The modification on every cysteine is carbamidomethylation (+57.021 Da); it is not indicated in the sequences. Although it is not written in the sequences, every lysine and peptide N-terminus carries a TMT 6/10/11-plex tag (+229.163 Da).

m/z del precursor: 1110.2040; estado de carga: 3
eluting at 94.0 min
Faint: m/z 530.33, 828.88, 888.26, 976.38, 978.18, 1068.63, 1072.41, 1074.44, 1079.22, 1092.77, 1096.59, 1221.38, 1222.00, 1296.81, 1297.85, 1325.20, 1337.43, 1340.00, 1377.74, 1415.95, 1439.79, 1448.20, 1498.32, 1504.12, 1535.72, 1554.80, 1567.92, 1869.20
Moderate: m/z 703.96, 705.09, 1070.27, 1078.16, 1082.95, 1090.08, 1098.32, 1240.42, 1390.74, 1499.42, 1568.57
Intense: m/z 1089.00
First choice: EAM[+15.9949]CPGVSGEDSSLLLATQVEGQATNLQR and a sodium ion in place of a proton (+21.982 Da), position not fixed by the fragments (low, 40%)
Neutral mass: 3327.590 Da
Peak identities: 530.33: y4, 976.38: y18^2, 1089.00: y20-H2O^2, 1096.59: b19^2, 1098.32: y20^2, 1296.81: y25^2, 1448.20: b26-H2O^2, 1568.57: b28-H2O^2

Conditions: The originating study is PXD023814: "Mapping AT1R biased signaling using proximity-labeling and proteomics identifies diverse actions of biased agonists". The analysed material came from Homo sapiens. Sample details: material: cells (streptavidin-enriched proximity-labeled proteins); genotype: doxycycline-inducible AT1R-APEX overexpression; extract: biotin-streptavidin enrichment; method: TMT multiplexed labeling, Orbitrap. The peptides result from digestion with trypsin. The technique used to fragment the peptides was CID. MS2 resolution: low (0.5 m/z tolerance).